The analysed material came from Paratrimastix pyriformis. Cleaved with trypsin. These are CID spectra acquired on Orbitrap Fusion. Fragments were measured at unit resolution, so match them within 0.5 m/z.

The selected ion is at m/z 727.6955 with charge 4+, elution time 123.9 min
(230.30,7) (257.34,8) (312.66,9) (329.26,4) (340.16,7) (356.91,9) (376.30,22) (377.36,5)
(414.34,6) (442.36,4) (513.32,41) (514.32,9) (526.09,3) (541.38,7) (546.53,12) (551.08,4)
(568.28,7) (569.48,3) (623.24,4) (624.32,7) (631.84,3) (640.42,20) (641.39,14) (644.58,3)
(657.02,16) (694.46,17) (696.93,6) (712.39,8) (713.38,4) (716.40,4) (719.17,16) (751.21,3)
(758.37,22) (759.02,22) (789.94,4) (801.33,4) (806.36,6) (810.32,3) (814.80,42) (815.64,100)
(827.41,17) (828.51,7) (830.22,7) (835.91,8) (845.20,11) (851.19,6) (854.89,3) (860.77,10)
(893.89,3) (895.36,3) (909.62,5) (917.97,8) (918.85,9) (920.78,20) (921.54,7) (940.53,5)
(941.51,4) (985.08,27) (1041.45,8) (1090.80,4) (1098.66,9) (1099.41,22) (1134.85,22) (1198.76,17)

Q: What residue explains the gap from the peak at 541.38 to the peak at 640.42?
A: Difference 99.04, in line with valine (V) (residue mass 99.07).

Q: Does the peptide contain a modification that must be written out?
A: Yes, the peptide is modified: a TMT 6/10/11-plex tag on the N-terminus and a TMT 6/10/11-plex tag on K22.

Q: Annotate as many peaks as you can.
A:
y1 +K(tmt) 376.30
y2 +H 513.32
y2++ 257.34
y3 +Q 641.39
y4 +A 712.39
y4++ 356.91
y5 +D 827.41
y6 +L 940.53
y10++ 696.93
y18++ 1134.85
b1 +(tmt)-V 329.26
b2 +I 442.36
b3 +V 541.38
b4 +V 640.42
b8++ 546.53
b10++ +PV 644.58
b12++ +VE 758.37
b13++ +L 814.80
b15++ +PN 920.78
b16++ +Q 985.08
b17++ +L 1041.45
b18++ +D 1098.66
b21+++ +AQH 845.20
y3-NH3 624.32
b11++ or y4-H2O 694.46
y13++ or y21+++ 860.77
y1 isotope 377.36
y2 isotope 514.32
y4 isotope 713.38
y5 isotope 828.51

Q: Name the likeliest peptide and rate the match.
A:
1. (tmt)-VIVVPVVRPVVELPNQLDAQHK(tmt), 99%